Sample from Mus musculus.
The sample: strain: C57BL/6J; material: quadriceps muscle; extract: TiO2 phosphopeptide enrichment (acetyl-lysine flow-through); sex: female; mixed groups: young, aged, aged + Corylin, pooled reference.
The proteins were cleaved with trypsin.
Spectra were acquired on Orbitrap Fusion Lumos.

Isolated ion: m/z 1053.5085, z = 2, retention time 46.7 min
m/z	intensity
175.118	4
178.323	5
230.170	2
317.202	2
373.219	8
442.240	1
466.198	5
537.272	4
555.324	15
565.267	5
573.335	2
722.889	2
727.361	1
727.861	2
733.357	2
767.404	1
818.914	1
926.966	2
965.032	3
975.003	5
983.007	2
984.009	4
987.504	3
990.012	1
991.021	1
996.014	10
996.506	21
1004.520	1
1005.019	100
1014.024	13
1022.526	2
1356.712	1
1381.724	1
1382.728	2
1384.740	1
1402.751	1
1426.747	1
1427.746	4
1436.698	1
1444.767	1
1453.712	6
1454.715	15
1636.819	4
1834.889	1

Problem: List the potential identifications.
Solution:
  [+229.1629]-SC[+45.9877]VPAPRPSAPDLS[+79.9663]PTR - very strong, 99%

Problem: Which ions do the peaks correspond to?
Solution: 175.118 y1, 230.170 intact tag, 317.202 b1, 373.219 y3, 442.240 y4-H3PO4, 466.198 b2, 537.272 a3, 555.324 y5-H3PO4, 565.267 b3, 727.361 b12 2+, 733.357 b5, 767.404 y7-H3PO4, 1004.520 precursor-H3PO4 2+, 1022.526 y10-H3PO4, 1436.698 b12-NH3, 1453.712 b12